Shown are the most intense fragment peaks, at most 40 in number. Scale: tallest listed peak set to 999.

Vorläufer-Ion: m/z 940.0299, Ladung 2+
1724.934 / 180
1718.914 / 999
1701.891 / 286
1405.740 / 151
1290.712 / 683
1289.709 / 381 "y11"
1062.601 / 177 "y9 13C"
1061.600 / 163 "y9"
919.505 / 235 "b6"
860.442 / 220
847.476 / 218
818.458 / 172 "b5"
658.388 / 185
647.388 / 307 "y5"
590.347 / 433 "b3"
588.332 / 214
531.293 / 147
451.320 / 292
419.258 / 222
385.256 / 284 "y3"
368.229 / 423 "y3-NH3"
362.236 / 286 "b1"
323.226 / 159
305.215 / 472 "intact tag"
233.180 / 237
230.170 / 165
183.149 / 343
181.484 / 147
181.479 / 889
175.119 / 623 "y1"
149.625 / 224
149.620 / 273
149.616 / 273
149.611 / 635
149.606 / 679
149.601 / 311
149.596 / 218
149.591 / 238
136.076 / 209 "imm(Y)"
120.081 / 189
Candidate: (+304.21)-GIDVETIAEVYPIR
Conf.: firm, 99%
Modifications: a TMTpro tag on the N-terminus
Elemental formula: C79[13C]7H140N18[15N]2O26
Precursor neutral mass: 1878.045 Da

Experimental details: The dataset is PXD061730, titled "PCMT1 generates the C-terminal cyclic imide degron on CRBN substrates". The study covers Homo sapiens and Mus musculus. Recorded for this sample: run type: fraction series; material: hippocampus; tmt channels: wild type and Crbn knockout mice (4 each); fraction: 7. Proteins were subjected to digestion with trypsin. Acquired on Orbitrap Eclipse with HCD.